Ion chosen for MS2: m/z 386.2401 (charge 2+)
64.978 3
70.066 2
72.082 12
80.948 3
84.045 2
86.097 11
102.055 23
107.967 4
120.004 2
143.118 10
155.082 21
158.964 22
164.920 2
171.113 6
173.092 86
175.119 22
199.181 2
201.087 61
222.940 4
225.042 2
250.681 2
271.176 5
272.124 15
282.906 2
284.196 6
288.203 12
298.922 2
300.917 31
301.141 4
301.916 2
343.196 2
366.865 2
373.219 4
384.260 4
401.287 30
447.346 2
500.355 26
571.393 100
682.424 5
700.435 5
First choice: AEAVLLR
Confidence: secure
Chemical formula: C34H62N10O10; Theoretical neutral mass: 770.4650 Da; Precursor mass error: +0.8 ppm; Taxon: Homo sapiens
Annotation: 175.119 = y1, 288.203 = y2, 401.287 = y3, 500.355 = y4, 250.681 = y4 2+, 571.393 = y5, 700.435 = y6, 201.087 = b2, 272.124 = b3, 271.176 = y2-NH3, 384.260 = y3-NH3, 682.424 = y6-H2O, 173.092 = a2, 143.118 = internal AV-CO, 171.113 = internal AV, 284.196 = internal AVL, 72.082 = immonium V, 84.045 = immonium E-H2O, 86.097 = immonium L/I, 102.055 = immonium E

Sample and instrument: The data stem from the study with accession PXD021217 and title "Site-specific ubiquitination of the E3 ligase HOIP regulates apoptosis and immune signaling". The sample was prepared from Homo sapiens. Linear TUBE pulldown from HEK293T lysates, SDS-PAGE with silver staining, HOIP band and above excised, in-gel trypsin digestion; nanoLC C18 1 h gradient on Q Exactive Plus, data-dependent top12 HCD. Protease for the digest: trypsin. The method of fragmentation was HCD.